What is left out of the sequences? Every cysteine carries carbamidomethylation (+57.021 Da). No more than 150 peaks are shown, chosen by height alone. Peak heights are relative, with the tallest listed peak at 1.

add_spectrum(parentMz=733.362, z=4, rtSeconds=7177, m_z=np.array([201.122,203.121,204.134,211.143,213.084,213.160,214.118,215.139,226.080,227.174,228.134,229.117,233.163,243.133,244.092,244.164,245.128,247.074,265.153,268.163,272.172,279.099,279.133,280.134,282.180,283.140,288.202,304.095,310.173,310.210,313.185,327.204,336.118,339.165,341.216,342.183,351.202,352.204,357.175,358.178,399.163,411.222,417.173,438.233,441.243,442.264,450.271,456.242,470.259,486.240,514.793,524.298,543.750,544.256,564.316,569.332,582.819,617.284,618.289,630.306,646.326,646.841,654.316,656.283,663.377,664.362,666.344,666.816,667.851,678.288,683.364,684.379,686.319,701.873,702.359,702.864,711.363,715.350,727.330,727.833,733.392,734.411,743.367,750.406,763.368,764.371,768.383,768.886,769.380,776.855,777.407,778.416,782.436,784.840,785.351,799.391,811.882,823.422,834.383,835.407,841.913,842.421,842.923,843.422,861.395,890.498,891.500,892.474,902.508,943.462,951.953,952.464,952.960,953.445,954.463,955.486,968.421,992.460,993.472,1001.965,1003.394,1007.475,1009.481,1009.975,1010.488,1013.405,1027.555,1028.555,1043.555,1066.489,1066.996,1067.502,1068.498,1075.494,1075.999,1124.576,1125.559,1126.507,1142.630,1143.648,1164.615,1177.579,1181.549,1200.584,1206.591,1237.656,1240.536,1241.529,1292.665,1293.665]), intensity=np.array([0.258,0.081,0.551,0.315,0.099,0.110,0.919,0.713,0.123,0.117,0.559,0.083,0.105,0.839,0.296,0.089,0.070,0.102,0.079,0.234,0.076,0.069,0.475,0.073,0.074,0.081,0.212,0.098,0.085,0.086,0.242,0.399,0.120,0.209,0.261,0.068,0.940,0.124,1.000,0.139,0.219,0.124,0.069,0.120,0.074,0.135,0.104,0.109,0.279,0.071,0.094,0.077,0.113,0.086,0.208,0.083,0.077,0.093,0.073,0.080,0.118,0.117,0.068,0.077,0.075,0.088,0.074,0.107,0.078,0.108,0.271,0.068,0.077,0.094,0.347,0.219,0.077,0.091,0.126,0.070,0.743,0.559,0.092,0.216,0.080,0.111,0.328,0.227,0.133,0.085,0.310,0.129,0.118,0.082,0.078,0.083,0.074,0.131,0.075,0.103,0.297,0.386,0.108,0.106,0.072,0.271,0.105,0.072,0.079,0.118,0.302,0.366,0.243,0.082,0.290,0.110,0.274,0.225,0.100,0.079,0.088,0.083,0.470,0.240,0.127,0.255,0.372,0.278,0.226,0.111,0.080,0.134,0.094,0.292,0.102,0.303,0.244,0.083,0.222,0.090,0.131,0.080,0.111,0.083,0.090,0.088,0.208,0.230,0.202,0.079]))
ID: no confident match

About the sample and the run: Sample details: organism: human gut metagenome; material: feces. Peptides were produced with trypsin as the protease. The measurements were made on Q Exactive HF.